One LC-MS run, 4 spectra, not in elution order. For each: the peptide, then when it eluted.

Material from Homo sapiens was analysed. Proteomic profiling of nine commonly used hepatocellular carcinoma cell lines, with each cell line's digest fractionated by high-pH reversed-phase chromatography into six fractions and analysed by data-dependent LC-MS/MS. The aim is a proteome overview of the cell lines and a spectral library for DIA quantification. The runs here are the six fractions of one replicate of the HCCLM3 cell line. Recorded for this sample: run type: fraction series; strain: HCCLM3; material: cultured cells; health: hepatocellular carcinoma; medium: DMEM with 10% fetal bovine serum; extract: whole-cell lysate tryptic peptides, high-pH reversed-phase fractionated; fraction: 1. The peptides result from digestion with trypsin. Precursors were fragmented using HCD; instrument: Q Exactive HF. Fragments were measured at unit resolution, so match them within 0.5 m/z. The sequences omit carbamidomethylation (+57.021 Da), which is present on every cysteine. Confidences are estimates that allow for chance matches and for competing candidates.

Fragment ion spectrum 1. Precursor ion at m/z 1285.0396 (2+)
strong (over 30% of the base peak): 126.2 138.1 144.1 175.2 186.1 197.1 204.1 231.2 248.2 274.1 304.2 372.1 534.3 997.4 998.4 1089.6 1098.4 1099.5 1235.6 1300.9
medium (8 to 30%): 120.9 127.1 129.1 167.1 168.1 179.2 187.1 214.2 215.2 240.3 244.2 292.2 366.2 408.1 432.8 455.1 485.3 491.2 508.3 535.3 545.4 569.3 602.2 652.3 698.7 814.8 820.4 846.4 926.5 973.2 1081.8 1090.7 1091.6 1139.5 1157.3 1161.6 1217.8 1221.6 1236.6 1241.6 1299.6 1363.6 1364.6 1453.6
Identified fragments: y4 534.3, y9 1098.4, y8 997.4, y10 1235.6, y1 175.2, y2 304.2, y9 iso1 1099.5, y8 iso1 998.4, b2 248.2, b4 491.2, y7 926.5, y11 iso1 1364.6, y11 1363.6, y4 iso1 535.3, y10 iso1 1236.6, b12-H2O 1453.6, b5-NH3 602.2, y20++ 1241.6, y19++ 1161.6
Match: SCNEQIEESEKHTANYDTEER
ID confidence: secure
Recorded at 24.4 min

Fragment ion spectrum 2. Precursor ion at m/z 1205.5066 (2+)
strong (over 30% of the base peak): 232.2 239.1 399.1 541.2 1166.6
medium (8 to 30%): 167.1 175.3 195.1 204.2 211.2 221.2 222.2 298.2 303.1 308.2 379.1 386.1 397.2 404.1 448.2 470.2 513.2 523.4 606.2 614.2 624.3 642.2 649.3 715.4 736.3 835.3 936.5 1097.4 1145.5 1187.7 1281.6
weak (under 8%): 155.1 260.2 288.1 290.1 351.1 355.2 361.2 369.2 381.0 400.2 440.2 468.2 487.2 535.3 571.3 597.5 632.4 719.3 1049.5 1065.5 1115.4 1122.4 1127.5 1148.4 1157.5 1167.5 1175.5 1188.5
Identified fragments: b2 239.1, b3 399.1, y11 1166.6, y2 232.2, b5 541.2, b4 470.2, y9 936.5, y7 736.3, y12 1281.6, b6-H2O 624.3, b6 642.2, y8 835.3, b5-H2O 523.4, y4 448.2, a5 513.2, y6 649.3, a6 614.2, a2 211.2, y1 175.3, b2-H2O 221.2, y11 iso1 1167.5, y5 535.3, b3-H2O 381.0, y10 1065.5, y3 361.2, b3 iso1 400.2, y7-NH3 719.3
Match: THCAATPSSSEDTETVSNSSEGR
ID confidence: secure
Recorded at 18.2 min

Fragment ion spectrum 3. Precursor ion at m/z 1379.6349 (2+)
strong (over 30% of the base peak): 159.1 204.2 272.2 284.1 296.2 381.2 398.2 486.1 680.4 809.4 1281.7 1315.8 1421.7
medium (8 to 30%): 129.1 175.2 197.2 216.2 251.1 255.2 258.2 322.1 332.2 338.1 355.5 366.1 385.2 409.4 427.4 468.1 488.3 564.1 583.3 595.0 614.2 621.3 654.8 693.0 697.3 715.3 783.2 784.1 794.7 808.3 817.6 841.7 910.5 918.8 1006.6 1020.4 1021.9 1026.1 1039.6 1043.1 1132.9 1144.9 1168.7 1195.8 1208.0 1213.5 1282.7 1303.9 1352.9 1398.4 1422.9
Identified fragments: y6 680.4, y2 272.2, b3 398.2, y11 1281.7, immonium W 159.1, b3-NH3 381.2, y7 809.4, y1 175.2, y3 385.2, b6-H2O 697.3, b4-NH3 468.1, y10 1168.7, y8 910.5, y5 or b5-NH3 583.3, b6 715.3, y9 1039.6, y11 iso1 1282.7, y2-NH3 255.2
Match: NPWSDDESKSESDLEETEPVVIPR
ID confidence: secure
Recorded at 58.3 min

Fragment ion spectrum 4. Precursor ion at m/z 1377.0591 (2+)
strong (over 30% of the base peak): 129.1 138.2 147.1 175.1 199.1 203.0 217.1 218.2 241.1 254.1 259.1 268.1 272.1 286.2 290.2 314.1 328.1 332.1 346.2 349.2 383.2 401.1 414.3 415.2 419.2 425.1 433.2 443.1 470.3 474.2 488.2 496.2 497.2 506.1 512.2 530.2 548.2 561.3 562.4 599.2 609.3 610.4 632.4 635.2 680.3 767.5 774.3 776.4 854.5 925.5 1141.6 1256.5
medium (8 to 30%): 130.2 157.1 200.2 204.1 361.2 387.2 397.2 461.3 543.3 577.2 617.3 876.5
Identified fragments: y4 496.2, y3 349.2, b3-H2O 272.1, b4-H2O 401.1, y2 218.2, y1-H2O 129.1, b2 203.0, y5 609.3, b4 419.2, y8 854.5, y11 1141.6, b5 548.2, y12 1256.5, y1 147.1, b6 635.2, a2 175.1, y9 925.5, b5-H2O 530.2, y6 680.3, y7 767.5, y4 iso1 497.2, b3 290.2, b6-H2O 617.3
Match: DSSEESDSSEESDIDSEASSALFMAK
ID confidence: secure
Recorded at 66.4 min